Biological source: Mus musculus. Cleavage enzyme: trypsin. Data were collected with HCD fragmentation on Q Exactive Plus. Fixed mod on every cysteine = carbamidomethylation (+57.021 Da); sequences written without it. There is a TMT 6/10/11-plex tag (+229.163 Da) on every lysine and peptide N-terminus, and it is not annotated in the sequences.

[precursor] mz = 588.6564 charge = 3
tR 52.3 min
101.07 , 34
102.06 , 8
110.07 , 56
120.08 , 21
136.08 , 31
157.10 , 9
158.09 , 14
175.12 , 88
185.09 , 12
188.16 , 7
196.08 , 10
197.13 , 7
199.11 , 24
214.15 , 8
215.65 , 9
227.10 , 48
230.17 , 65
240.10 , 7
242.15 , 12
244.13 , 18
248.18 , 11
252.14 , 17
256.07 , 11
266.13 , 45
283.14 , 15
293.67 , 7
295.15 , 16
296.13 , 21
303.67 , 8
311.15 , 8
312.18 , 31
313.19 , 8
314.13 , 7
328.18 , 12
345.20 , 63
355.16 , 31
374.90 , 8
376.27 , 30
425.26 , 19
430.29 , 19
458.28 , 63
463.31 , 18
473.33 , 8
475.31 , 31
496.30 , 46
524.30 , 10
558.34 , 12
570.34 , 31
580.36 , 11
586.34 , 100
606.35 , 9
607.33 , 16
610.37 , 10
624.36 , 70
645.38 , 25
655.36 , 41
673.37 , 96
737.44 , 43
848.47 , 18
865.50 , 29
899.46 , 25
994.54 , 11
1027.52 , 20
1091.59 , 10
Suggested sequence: DIQSPEQIQALHR (prob. 0.99)
Molecular formula: C73[13C]4H127N22[15N]O24; Calculated mass: 1762.9529 Da; Error: -3.1 ppm; Bonds covered: 12 of 12; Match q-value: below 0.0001; Source protein: Transcription regulator protein BACH2 (Bach2, P97303); Residues: 715-727; Organism: Mus musculus; Order taken from the database: none
Marked peaks:
101.07 , 34 imm(Q)
102.06 , 8 imm(E)
110.07 , 56 imm(H)
120.08 , 21 unknown
136.08 , 31 unknown
157.10 , 9 internal SP-CO
158.09 , 14 y1-NH3
175.12 , 88 y1
185.09 , 12 internal SP
188.16 , 7 unknown
196.08 , 10 unknown
197.13 , 7 unknown
199.11 , 24 internal PE-CO
214.15 , 8 internal IQ-CO
215.65 , 9 unknown
227.10 , 48 internal PE
230.17 , 65 whole tag
240.10 , 7 unknown
242.15 , 12 internal IQ
244.13 , 18 unknown
248.18 , 11 unknown
252.14 , 17 unknown
256.07 , 11 unknown
266.13 , 45 unknown
283.14 , 15 unknown
293.67 , 7 unknown
295.15 , 16 y2-NH3
296.13 , 21 unknown
303.67 , 8 unknown
311.15 , 8 unknown
312.18 , 31 y2
313.19 , 8 internal IQA
314.13 , 7 internal SPE
328.18 , 12 unknown
345.20 , 63 b1
355.16 , 31 internal PEQ
374.90 , 8 unknown
376.27 , 30 unknown
425.26 , 19 y3
430.29 , 19 a2
458.28 , 63 b2
463.31 , 18 unknown
473.33 , 8 unknown
475.31 , 31 unknown
496.30 , 46 y4
524.30 , 10 unknown
558.34 , 12 a3
570.34 , 31 unknown
580.36 , 11 unknown
586.34 , 100 b3
606.35 , 9 unknown
607.33 , 16 y5-NH3
610.37 , 10 unknown
624.36 , 70 y5
645.38 , 25 a4
655.36 , 41 b4-H2O
673.37 , 96 b4
737.44 , 43 y6
848.47 , 18 y7-NH3
865.50 , 29 y7
899.46 , 25 b6
994.54 , 11 y8
1027.52 , 20 b7
1091.59 , 10 y9